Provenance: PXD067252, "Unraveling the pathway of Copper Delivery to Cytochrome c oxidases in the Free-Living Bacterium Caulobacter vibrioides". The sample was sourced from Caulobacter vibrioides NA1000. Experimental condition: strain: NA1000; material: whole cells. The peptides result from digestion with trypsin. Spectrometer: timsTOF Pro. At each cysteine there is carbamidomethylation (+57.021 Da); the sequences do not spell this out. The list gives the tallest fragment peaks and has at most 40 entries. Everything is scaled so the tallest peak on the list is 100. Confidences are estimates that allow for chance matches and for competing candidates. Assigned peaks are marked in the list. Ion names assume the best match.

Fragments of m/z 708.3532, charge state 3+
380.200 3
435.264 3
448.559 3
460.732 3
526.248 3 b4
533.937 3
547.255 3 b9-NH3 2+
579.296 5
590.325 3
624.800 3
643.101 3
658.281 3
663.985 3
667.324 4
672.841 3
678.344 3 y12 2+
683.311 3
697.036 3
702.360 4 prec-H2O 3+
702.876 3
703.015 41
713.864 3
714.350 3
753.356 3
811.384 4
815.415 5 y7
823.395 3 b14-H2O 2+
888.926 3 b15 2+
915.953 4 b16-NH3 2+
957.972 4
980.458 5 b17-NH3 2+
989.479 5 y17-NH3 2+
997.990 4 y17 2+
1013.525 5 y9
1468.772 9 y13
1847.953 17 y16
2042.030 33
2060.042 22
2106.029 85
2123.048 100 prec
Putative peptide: QM[Oxidation]LHEIGREPTPEELAEK, highly likely
Modifications: oxidation on M2
Error: +0.6 ppm
Share of listed intensity explained: 41%
Backbone bonds with an ion: 8 of 17
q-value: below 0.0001
Stretches of unproven order: L3-H4, G7-E9, P10-T11, P12-L15, A16-K18